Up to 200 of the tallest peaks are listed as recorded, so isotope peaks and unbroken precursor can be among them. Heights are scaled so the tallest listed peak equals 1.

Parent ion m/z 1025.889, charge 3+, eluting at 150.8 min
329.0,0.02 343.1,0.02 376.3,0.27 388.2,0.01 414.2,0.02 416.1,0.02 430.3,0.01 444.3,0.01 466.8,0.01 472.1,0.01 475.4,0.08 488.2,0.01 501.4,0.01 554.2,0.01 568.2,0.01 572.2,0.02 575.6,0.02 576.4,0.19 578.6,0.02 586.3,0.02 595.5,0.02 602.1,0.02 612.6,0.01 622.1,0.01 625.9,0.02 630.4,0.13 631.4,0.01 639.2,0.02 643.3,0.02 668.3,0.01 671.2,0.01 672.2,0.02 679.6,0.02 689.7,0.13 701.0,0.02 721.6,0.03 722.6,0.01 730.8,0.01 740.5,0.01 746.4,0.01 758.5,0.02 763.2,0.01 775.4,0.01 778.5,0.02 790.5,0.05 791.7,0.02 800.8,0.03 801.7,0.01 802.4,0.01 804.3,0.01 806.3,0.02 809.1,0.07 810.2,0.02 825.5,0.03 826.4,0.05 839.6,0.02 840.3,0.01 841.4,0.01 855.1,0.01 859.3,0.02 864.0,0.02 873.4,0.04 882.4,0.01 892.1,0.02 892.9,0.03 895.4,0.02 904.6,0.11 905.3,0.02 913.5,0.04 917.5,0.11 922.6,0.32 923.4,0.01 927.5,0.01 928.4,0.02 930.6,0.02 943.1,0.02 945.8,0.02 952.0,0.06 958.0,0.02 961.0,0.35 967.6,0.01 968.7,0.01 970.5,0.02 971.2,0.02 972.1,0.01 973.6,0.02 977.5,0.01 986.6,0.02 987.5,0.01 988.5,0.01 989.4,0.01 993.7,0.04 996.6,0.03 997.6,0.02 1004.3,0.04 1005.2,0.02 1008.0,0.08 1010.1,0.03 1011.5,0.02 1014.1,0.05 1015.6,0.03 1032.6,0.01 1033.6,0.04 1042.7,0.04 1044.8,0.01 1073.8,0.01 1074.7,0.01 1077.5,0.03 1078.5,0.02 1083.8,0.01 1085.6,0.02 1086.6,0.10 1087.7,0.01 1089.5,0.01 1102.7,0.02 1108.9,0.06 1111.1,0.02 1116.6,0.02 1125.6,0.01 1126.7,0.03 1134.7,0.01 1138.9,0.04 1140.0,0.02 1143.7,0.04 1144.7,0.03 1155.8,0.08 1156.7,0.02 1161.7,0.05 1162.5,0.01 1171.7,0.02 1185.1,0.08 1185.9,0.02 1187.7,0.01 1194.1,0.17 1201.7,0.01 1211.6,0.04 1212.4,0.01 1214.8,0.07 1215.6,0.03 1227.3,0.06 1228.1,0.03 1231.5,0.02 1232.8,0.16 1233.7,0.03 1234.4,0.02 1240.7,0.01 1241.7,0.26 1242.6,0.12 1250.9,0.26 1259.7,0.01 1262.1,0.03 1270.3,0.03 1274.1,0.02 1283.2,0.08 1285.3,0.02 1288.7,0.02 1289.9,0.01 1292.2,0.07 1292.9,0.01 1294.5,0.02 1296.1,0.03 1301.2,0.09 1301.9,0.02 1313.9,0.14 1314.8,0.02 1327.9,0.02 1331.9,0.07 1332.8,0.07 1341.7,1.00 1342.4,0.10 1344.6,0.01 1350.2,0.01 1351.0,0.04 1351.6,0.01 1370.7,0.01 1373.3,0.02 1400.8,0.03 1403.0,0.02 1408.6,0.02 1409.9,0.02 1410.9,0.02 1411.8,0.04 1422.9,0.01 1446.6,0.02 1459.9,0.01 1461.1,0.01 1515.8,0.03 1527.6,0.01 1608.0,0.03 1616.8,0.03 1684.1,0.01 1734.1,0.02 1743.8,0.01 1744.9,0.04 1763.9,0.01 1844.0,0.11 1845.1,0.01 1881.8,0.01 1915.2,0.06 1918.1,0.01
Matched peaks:
376.3 y1 +K[+229.1629]
475.4 y2 +V
576.4 y3 +T
689.7 y4 +L
790.5 y5 +T
904.6 y6 +N
1033.6 y7 +E
1161.7 y8 +Q
1232.8 y9 +A
1331.9 y10 +V
917.5 y15^2
961.0 y16^2 +S
630.4 b4
1042.7 b8
1155.8 b9 +L
1400.8 b12 +SAS
701.0 b12^2
1515.8 b13 +D
758.5 b13^2
1616.8 b14 +T
809.1 b14^2
1744.9 b15 +Q
1844.0 b16 +V
922.6 b16^2
1915.2 b17 +A
1086.6 b19^2 +QE
1194.1 b21^2 +NT
1250.9 b22^2 +L
1301.2 b23^2 +T
1351.0 b24^2 +V
1015.6 y7-H2O
1241.7 b22-H2O^2
1341.7 b24-H2O^2
1313.9 b11 or y10-H2O
631.4 b4 isotope
791.7 y5 isotope
1156.7 b9 isotope
1162.5 y8 isotope
1233.7 y9 isotope
1332.8 y10 isotope
1845.1 b16 isotope
Suggested sequence: [+229.1629]-LSAEPVTDLSASDTQVAQENTLTVK[+229.1629] - near certain
Modifications: a TMT 6/10/11-plex tag on the N-terminus and a TMT 6/10/11-plex tag on K25; Calculated monoisotopic mass: 3074.6389 Da; Share of listed intensity explained: 58%; Source protein: Nesprin-2 (SYNE2, Q8WXH0); Species: Homo sapiens; Observed mass: 3074.645 Da; Residues the ladder does not order: L1-E4, P5-D8, A11-S12

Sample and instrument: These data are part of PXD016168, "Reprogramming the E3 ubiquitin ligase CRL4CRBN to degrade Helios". The analysed material came from Homo sapiens. Recorded for this sample: run type: fraction series; strain: Jurkat; material: cells; health: T-cell acute lymphoblastic leukemia cell line; time: 4 hours; tmt channels: vehicle (DMSO) x3, ALV1 1 µM, ALV2 1 µM; fraction: 11. Digestion was done with trypsin. The fragmentation method was CID, and the measurements were made on Orbitrap Fusion Lumos. Fragment tolerance: 0.5 m/z.